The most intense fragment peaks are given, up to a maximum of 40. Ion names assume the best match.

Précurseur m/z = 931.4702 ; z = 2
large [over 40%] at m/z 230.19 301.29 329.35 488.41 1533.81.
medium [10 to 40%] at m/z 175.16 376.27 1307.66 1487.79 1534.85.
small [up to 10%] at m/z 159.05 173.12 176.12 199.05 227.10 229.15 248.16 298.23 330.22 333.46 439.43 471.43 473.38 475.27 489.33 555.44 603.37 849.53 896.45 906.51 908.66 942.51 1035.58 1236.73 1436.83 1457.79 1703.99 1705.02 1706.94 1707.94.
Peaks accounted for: 175.16 is y1 | 488.41 is y4 | 603.37 is y5 | 1035.58 is y8 | 1236.73 is y10 | 1307.66 is y11 | 1436.83 is y12 | 1533.81 is y13 | 329.35 is b1 | 555.44 is b3 | 942.51 is b7 | 471.43 is y4-NH3 | 1457.79 is b11-H2O | 301.29 is a1 | 159.05 is imm(W) | 489.33 is y4 isotope | 1534.85 is y13 isotope
Proposed peptide: (tmt)-VPEANSS(fo)WMDTVIR
Estimated confidence: 0.65
Also possible: (tmt)-VPEANS(fo)SWMDTVIR, probability 0.15
Protein: Dihydrolipoyllysine-residue acetyltransferase component of pyruvate dehydrogenase complex, mitochondrial (DLAT, P10515); Protein positions: 491-504

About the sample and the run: The specimen is from Homo sapiens. The sample was digested using trypsin. The spectra come from Orbitrap Fusion, and fragmentation was by HCD. Fragments were measured at unit resolution, so match them within 0.5 m/z.